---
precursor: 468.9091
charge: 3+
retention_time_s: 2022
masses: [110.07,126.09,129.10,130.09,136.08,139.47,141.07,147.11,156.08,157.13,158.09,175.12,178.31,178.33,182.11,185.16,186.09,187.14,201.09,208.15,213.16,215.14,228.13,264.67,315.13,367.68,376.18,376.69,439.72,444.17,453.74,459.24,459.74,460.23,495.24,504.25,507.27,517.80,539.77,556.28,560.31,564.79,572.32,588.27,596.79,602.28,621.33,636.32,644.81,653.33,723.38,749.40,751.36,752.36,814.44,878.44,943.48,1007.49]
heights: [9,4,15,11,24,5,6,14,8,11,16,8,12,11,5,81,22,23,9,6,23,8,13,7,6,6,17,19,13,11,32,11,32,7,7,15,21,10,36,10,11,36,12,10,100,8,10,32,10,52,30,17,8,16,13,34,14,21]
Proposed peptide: VLNAEEIEGM(+15.99)RK
Match confidence: 99%
Modifications: oxidation on M10 | Chemical formula: C58H101N17O21S | Monoisotopic mass: 1403.7079 Da | Mass error: -1.7 ppm | Explained intensity: 62%
Matched peaks:
596.79,y10++
185.16,a2
653.33,y11++
539.77,y9++
564.79,y10-CH4SO++
878.44,y7
636.32,y5
213.16,b2
186.09,NA internal
1007.49,y8
507.27,y4
749.40,y6
158.09,NA-CO internal
504.25,y8++
129.10,y1-H2O
147.11,y1
439.72,y7++
228.13,LN internal
814.44,y7-CH4SO
572.32,y5-CH4SO
130.09,y1-NH3
588.27,y10-NH3++
621.33,y11-CH4SO++
644.81,y11-NH3++
201.09,AE internal
495.24,y8-H2O++

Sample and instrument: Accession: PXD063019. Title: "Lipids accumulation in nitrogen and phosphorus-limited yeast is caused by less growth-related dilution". The study's record names Yarrowia lipolytica and Rhodotorula toruloides. Experimental condition: strain: IFO0880; material: cells; method: label-free data-dependent acquisition, Orbitrap Fusion Lumos. The digesting enzyme was trypsin. Dissociation method: HCD.